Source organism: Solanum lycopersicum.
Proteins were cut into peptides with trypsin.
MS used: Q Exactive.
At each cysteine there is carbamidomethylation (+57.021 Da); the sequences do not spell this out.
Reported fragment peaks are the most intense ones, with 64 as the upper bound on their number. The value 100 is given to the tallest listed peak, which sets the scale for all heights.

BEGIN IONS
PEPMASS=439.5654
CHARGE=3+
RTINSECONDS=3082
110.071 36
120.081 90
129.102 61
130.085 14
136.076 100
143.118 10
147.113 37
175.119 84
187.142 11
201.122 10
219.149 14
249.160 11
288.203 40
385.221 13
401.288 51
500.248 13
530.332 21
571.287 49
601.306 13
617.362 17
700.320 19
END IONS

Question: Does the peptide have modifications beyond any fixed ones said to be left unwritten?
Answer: No modifications to list.

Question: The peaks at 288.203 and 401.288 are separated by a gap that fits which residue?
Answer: Here the gap is 113.085, a match for leucine or isoleucine (L/I) with its residue mass of 113.084.

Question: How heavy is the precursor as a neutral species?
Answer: Mass (neutral) 1315.674 Da, computed as (m/z − 1.00728) × 3.

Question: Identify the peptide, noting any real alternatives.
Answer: ADRLDESELLR (confident)

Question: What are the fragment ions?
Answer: 175.119 [y1], 288.203 [y2], 401.288 [y3], 530.332 [y4], 617.362 [y5], 571.287 [b5], 700.320 [b6], 385.221 [int. DRL], 500.248 [int. DRLD]